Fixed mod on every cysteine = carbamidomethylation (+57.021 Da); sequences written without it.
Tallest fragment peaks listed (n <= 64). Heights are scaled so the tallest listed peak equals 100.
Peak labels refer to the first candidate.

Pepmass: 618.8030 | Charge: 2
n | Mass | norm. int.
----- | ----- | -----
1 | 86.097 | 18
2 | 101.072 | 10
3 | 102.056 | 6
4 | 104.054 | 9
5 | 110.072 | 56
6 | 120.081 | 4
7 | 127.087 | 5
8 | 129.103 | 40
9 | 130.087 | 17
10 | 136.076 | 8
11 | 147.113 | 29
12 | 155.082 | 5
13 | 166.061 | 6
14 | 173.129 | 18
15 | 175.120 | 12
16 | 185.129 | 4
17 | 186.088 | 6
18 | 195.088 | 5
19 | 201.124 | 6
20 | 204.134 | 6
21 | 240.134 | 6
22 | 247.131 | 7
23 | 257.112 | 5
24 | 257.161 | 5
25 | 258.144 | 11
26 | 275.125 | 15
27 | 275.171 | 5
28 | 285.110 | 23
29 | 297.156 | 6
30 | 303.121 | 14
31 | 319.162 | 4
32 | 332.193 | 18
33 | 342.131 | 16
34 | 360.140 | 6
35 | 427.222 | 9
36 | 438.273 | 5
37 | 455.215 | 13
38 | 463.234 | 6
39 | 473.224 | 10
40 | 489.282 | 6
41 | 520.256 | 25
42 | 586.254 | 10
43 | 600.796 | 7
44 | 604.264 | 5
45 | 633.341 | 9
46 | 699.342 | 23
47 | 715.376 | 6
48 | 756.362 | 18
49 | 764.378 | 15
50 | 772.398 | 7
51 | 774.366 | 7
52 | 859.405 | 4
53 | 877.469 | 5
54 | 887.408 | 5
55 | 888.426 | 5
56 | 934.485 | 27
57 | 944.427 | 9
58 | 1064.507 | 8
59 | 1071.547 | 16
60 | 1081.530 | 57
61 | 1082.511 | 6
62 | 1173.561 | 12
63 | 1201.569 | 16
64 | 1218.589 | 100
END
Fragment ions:
  147.11 y1 +K
  275.17 y2 +Q
  332.19 y3 +G
  463.23 y4 +M
  520.26 y5 +G
  633.34 y6 +I
  764.38 y7 +M
  877.47 y8 +I
  934.49 y9 +G
  1071.55 y10 +H
  166.06 b1 +[Formyl]-H
  303.12 b2 +H
  360.14 b3 +G
  473.22 b4 +I
  604.26 b5 +M
  774.37 b7 +IG
  129.10 y1-H2O
  130.09 y1-NH3
  257.16 y2-H2O
  258.14 y2-NH3
  285.11 b2-H2O
  342.13 b3-H2O
  455.22 b4-H2O
  586.25 b5-H2O
  699.34 b6-H2O
  756.36 b7-H2O
  887.41 b8-H2O
  944.43 b9-H2O
  275.13 a2
  186.09 internal GQ
  195.09 internal HG
  86.10 imm. L/I
  101.07 imm. Q
  104.05 imm. M
  110.07 imm. H
Match: [Formyl]-HHGIMIGMGQK
Confidence in the match: 0.90
Elemental formula: C52H85N17O14S2
Theoretical neutral mass: 1235.5903 Da
Precursor error: +0.9 ppm
Backbone bonds with an ion: 10 of 10
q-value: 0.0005
Protein's organism: Sordaria macrospora
Precursor neutral mass: 1235.591 Da
Residues the ladder does not order: none

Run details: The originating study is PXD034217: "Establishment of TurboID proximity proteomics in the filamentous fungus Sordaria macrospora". Derived from Sordaria macrospora. Experimental condition: material: mycelium; medium: Sordaria Westergaard's medium with 50 nM biotin and 40 mg/L arginine; time: 4 days growth; treatment: biotin boost 10 µM, 30 min; extract: biotin affinity purification (Strep-Tactin). Enzyme: trypsin. Which instrument? Q Exactive HF. Fragment m/z values are singly charged equivalents where a charge could be assigned, and as recorded otherwise.